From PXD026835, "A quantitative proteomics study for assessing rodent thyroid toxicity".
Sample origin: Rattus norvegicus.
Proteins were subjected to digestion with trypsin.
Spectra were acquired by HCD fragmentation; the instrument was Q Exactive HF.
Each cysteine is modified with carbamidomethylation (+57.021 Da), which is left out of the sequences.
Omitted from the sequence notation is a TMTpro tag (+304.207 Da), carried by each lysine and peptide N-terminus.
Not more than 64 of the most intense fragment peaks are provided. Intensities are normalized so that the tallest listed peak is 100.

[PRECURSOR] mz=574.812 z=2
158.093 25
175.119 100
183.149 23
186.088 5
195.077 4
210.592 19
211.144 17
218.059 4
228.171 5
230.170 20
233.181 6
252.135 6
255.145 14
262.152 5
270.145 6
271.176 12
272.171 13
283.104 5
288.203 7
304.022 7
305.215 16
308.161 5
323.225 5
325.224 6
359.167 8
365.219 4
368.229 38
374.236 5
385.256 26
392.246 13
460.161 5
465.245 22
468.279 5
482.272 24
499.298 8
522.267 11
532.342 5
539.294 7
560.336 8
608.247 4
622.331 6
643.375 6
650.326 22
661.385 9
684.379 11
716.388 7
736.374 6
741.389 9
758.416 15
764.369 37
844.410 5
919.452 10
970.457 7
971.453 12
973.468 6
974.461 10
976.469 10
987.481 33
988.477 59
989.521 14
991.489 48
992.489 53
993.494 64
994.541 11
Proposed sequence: CGQNPLR
Assignment confidence: 99%
Calculated mass: 1147.6093 Da
Share of listed intensity explained: 37%
Cleavages seen: 6 of 6
Source protein: Purine nucleoside phosphorylase (Pnp, P85973)
Location: 142-148
Protein's organism: Rattus norvegicus
Neutral mass: 1147.609 Da
Peaks accounted for: 175.119 is y1, 288.203 is y2, 385.256 is y3, 499.298 is y4, 684.379 is y6, 465.245 is b1, 522.267 is b2, 650.326 is b3, 764.369 is b4, 158.093 is y1-NH3, 271.176 is y2-NH3, 368.229 is y3-NH3, 482.272 is y4-NH3, 622.331 is a3, 736.374 is a4, 305.215 is tag ion